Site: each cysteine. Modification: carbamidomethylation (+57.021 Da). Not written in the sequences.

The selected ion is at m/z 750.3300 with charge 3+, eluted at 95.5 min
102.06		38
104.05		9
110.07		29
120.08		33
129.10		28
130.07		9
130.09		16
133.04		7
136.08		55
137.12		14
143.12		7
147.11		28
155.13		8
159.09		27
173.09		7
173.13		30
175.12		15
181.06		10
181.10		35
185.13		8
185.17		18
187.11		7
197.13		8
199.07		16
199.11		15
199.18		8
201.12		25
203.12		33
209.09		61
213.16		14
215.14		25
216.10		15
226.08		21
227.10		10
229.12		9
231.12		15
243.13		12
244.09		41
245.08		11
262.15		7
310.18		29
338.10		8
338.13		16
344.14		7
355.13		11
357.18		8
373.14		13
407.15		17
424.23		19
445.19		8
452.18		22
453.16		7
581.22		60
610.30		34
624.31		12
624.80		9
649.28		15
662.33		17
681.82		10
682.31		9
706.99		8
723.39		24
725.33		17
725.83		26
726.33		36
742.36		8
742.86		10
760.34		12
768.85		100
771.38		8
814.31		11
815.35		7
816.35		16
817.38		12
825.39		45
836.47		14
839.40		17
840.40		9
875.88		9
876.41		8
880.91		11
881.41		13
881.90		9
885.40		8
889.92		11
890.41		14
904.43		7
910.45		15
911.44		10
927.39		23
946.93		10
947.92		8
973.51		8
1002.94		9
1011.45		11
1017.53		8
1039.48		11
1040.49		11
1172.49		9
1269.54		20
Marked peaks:
y1 +K	147.11
y2 +Y	310.18
y4 +WN	610.30
y5 +L	723.39
y6 +L	836.47
y9++ +CNH	624.31
y10++ +D	681.82
y11++ +S	725.33
y12++ +S	768.85
y13++ +I	825.39
y14++ +E	889.92
y15++ +N	946.93
y16++ +E	1011.45
y17+++ +P	706.99
b2 +EP	227.10
y1-H2O	129.10
y1-NH3	130.09
y12-NH3++	760.34
y14-H2O++	880.91
y16-NH3++	1002.94
b2-H2O	209.09
b3-H2O	338.13
b4-H2O	452.18
b4-NH3	453.16
b5-H2O	581.22
a1	102.06
a2	199.11
int(IS-CO)	173.13
int(IS)	201.12
int(EI-CO)	215.14
int(EN-CO)	216.10
int(EN-H2O)	226.08
int(EI)	243.13
int(EN)	244.09
int(ENE-H2O)	355.13
int(NEI)	357.18
int(ENE)	373.14
imm H	110.07
imm C(cam)	133.04
imm Y	136.08
imm W	159.09
y11++ isotope	725.83
y14-H2O++ isotope	881.41
y14++ isotope	890.41
Possible identities: {"EPENEISSDCNHLLWNYK as its M+1 isotope": "80%", "EPEN[+0.9840]EISSDCNHLLWNYK": "10%"}
Species: Homo sapiens

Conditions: Sample source (organism): Homo sapiens. Conditions of this sample: material: formalin-fixed paraffin-embedded tumor tissue; clinical group: diffuse large B-cell lymphoma; mixed: patient tumor and super-SILAC cell line standard; extract: tryptic peptides, strong anion exchange fractionation. The digest was prepared with trypsin. Fragmentation: HCD.